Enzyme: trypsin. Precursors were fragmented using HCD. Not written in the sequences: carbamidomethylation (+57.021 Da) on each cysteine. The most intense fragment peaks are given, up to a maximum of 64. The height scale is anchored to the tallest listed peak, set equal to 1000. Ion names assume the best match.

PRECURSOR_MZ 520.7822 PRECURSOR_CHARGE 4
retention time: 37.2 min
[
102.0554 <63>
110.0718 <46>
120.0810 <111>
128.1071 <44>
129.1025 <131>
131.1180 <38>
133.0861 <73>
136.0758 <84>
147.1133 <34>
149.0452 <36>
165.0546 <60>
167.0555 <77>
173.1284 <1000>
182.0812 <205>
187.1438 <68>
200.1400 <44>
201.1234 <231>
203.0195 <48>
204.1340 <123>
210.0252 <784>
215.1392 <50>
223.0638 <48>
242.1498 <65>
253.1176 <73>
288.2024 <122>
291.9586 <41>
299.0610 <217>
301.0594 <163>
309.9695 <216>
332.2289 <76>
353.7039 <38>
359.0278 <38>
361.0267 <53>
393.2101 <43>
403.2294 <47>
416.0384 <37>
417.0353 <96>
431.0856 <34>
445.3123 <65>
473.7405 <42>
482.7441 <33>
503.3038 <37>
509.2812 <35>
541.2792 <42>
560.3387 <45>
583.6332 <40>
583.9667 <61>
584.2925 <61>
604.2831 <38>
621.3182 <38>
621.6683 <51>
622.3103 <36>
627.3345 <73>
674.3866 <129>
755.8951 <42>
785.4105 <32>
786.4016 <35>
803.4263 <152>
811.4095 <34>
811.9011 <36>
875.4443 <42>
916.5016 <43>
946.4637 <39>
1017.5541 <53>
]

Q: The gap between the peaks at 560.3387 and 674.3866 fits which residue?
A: The gap comes to 114.0479. The residue that fits is asparagine (N), residue mass 114.0429.

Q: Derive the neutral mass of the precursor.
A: 2079.100 Da, from (m/z − 1.00728) × 4.

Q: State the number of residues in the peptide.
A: Residues: 18.

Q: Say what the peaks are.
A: {"147.1133": "y1", "204.1340": "y2", "332.2289": "y3", "445.3123": "y4", "560.3387": "y5", "674.3866": "y6", "803.4263": "y7", "916.5016": "y8", "1017.5541": "y9", "509.2812": "y9 2+", "755.8951": "y13 2+", "627.3345": "y16 3+", "201.1234": "b2", "129.1025": "y1-H2O", "785.4105": "y7-H2O", "786.4016": "y7-NH3", "393.2101": "y7-H2O 2+", "811.4095": "y14-NH3 2+", "875.4443": "y15-NH3 2+", "173.1284": "a2", "102.0554": "imm. E", "110.0718": "imm. H"}

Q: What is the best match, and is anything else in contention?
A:
1) SIIQQHNLETLENDIKGK [secure, 99%]

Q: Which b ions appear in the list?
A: b2.

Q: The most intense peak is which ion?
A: mz=173.1284; ion=a2; description=the first 2 residues (SI), charge 1+, minus CO

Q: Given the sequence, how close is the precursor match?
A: Taking 520.7813 as the calculated m/z, the error equals +1.8 ppm.